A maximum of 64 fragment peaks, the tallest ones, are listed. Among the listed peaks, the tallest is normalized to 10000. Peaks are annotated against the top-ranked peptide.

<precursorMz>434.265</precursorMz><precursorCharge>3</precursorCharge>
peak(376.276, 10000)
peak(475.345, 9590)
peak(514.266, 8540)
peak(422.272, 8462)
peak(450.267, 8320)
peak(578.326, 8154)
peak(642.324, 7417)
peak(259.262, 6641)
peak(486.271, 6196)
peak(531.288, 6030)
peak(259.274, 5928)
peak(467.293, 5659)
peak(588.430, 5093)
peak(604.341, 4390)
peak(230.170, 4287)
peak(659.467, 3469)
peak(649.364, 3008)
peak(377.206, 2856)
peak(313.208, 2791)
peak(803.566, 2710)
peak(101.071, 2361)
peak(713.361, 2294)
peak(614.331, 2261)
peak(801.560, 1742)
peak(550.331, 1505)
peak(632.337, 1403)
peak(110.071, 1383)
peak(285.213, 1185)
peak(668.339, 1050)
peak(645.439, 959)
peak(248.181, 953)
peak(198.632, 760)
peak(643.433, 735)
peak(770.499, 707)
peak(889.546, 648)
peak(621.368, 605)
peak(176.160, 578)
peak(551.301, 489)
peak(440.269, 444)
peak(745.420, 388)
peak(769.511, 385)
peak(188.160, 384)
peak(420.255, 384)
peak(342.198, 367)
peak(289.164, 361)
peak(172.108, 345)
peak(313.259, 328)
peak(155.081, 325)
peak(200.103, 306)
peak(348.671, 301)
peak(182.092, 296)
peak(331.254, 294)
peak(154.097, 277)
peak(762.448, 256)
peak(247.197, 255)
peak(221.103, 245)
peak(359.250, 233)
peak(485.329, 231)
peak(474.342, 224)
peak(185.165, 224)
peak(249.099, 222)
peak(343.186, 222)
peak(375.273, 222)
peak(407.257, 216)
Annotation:
376.276 y_1
475.345 y_2
588.430 y_3
659.467 y_4
377.206 b_1
514.266 b_2
642.324 b_3
713.361 b_4
359.250 y_1-NH3
770.499 y_5-NH3
450.267 b_2-CH4SO
578.326 b_3-CH4SO
649.364 b_4-CH4SO
348.671 b_4-NH3²⁺
762.448 b_5-CH4SO
486.271 a_2
614.331 a_3
172.108 internal QA-CO
200.103 internal QA
101.071 imm(Q)
110.071 imm(H)
230.170 tag ion
Top hit: [TMT6plex]-M[Oxidation]HQALVK[TMT6plex] (near certain)
Chemical formula: C52[13C]8H103N13[15N]2O14S
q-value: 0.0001
From protein: Septum site-determining protein MinD (minD, Q01464)
Residues: 70-76
Species: Bacillus subtilis
Neutral mass: 1299.773 Da

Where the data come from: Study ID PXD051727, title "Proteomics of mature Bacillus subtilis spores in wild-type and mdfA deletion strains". The sample was taken from Bacillus subtilis PY79. Conditions of this sample: strain: PY79; material: mature spores; extract: high pH reversed-phase peptide fraction; fraction: 5. Proteins were subjected to digestion with trypsin. MS/MS acquired on Orbitrap Fusion.